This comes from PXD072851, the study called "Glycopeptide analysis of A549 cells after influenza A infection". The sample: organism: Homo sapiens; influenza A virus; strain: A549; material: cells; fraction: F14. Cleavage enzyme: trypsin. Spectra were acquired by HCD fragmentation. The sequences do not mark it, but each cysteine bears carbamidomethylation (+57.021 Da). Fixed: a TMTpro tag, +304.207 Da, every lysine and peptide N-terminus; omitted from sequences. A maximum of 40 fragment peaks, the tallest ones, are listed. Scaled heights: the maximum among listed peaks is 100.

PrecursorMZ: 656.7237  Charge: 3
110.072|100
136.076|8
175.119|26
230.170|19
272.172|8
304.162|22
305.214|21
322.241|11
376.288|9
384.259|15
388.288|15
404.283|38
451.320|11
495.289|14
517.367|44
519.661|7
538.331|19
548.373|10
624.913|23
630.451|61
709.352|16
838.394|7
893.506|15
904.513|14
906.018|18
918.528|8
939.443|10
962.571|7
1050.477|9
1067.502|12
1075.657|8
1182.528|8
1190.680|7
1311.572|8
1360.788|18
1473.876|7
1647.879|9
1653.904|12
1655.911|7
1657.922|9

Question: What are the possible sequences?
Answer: {"W(kyn)IGLDLSNGKPR": "90%"}

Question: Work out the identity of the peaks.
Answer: 175.119 -> y1, 305.214 -> whole tag, 538.331 -> y7++, 1360.788 -> y10, 893.506 -> b5, 495.289 -> b1, 1075.657 -> y7, 272.172 -> y2, 962.571 -> y6, 1190.680 -> y8, 1473.876 -> y11

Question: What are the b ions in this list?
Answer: b1 and b5.